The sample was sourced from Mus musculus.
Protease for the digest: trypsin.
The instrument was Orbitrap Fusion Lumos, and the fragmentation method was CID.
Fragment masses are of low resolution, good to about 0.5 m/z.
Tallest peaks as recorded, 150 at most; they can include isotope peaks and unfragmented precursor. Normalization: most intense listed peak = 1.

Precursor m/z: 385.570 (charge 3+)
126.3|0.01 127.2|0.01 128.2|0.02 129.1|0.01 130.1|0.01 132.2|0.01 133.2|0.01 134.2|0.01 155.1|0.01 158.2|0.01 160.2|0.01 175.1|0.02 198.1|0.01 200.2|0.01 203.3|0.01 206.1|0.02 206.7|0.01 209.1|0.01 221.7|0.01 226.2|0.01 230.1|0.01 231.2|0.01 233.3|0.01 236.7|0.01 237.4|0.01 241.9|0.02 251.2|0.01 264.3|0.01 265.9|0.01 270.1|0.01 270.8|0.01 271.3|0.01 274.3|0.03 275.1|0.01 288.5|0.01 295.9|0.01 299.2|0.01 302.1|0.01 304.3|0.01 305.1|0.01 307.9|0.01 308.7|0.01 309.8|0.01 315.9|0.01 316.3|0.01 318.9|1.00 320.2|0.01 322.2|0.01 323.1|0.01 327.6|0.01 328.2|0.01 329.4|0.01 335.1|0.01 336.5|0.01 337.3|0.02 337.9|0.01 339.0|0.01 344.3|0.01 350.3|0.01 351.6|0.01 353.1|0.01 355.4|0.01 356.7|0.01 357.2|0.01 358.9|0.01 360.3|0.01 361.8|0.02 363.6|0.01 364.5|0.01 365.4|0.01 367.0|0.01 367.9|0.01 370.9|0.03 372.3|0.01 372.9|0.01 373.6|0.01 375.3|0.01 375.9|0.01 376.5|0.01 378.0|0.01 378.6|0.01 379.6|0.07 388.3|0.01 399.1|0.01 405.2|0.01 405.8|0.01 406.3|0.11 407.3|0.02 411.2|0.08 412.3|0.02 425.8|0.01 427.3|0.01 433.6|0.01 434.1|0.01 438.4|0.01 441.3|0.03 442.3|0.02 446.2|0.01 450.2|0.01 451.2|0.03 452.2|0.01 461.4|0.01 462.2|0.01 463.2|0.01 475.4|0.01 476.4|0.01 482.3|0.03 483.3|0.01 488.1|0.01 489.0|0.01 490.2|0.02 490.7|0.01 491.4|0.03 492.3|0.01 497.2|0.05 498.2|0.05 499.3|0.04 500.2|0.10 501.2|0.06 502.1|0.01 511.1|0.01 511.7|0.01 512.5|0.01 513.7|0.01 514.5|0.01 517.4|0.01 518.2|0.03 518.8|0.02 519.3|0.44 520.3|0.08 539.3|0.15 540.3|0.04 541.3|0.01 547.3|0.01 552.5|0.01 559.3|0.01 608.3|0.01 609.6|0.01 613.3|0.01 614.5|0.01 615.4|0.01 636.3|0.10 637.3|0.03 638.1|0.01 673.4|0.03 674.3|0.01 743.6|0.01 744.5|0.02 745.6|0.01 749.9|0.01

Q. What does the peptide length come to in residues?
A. Its length is 8 residues.

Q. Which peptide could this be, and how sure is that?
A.
#1 [TMTpro]-TLPGAHVR [99%]

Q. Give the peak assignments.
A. 175.1 y(1), 206.1 y(3)++, 274.3 y(2), 318.9 y(6)++, 379.6 parent-H2O+++, 406.3 b(1), 407.3 b(1) isotope, 411.2 y(3), 412.3 y(3) isotope, 441.3 b(6)++, 482.3 y(4), 483.3 y(4) isotope, 491.4 a(2), 519.3 b(2), 520.3 b(2) isotope, 539.3 y(5), 540.3 y(5) isotope, 636.3 y(6), 637.3 y(6) isotope, 673.4 b(4), 674.3 b(4) isotope

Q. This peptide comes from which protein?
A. Collagen alpha-6(VI) chain (Col6a6, Q8C6K9), residues 1856 to 1863.

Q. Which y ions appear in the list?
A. y1, y2, y3, y4, y5 and y6.

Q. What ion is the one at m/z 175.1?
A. Peak at m/z 175.1, assigned y(1): the last residue (R), charge 1+.

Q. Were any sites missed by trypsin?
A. Zero missed sites.